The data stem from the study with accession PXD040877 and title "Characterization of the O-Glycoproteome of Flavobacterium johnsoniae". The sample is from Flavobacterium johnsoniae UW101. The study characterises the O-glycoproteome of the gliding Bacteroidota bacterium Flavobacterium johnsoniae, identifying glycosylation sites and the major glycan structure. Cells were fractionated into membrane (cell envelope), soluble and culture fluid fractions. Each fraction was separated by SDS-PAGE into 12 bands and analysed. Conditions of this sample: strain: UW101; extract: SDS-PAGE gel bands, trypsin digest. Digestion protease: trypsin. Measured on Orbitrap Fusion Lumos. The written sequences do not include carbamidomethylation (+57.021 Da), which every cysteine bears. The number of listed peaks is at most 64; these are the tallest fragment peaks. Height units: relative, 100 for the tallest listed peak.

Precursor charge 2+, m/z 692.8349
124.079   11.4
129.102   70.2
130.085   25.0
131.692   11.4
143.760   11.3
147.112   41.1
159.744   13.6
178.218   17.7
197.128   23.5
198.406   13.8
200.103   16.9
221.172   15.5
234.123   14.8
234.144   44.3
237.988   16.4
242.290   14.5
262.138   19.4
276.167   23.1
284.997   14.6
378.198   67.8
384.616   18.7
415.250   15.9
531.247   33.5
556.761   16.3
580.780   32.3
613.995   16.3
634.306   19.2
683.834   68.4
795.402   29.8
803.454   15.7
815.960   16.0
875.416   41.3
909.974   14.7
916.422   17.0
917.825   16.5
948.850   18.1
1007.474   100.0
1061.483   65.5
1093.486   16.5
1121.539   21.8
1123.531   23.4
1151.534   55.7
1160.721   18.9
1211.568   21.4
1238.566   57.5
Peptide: [Gln->pyro-Glu]-QLVGEERPDGSSK (prob. 0.99)
Molecular formula: C57H93N17O23
Matched intensity: 62%
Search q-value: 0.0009
Source protein: Phosphoesterase, PA-phosphatase related (Fjoh_4469, A5FBF6)
Fragment matches:
y1-H2O: 129.102
y1-NH3: 130.085
y1: 147.112
a2: 197.128
y2: 234.144
y4: 378.198
y10++: 531.247
y11++: 580.780
precursor-H2O++: 683.834
b7: 795.402
y8: 875.416
b9: 1007.474
y10: 1061.483
a11: 1123.531
b11: 1151.534
b12: 1238.566